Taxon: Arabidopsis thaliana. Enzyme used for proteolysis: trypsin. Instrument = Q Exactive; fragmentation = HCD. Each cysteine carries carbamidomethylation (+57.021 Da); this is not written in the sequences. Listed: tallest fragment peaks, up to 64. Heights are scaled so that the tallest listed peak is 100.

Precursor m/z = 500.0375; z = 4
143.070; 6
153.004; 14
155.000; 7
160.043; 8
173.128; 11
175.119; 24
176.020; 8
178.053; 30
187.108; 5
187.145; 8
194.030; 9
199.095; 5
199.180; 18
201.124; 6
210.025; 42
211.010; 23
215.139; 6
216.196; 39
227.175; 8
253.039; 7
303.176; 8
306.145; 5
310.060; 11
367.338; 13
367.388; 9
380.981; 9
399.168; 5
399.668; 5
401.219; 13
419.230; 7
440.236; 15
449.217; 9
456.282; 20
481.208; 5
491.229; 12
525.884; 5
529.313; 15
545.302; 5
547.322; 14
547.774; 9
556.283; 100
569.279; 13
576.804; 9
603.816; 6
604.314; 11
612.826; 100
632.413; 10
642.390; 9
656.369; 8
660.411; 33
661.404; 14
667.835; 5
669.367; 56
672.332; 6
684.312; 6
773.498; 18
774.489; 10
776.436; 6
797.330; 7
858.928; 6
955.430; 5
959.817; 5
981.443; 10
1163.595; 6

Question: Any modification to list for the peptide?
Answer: Negative.

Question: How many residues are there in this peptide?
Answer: 17 residues.

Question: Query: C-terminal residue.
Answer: R, that is, arginine.

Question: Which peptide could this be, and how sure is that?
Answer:
#1 KLGFTIILLTGRDEHQR (prob. 99%)

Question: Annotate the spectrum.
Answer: {"175.119": "y1", "187.145": "int(TI-28)", "199.180": "int(II-28)", "215.139": "int(TI)", "227.175": "int(II)", "303.176": "y2", "306.145": "int(GFT)", "419.230": "int(LGFT)", "440.236": "y3", "449.217": "y7^2+", "491.229": "y8-17^2+", "529.313": "b5-18", "547.322": "b5", "547.774": "y9-17^2+", "556.283": "y9^2+", "569.279": "y4", "603.816": "y10-18^2+", "604.314": "y10-17^2+", "612.826": "y10^2+", "632.413": "a6", "642.390": "b6-18", "660.411": "b6", "669.367": "y11^2+", "684.312": "y5", "773.498": "b7", "776.436": "y13^2+", "981.443": "y8-17"}

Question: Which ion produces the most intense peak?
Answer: The ion at m/z 612.826 is y10^2+, corresponding to the last 10 residues (LLTGRDEHQR), charge 2+.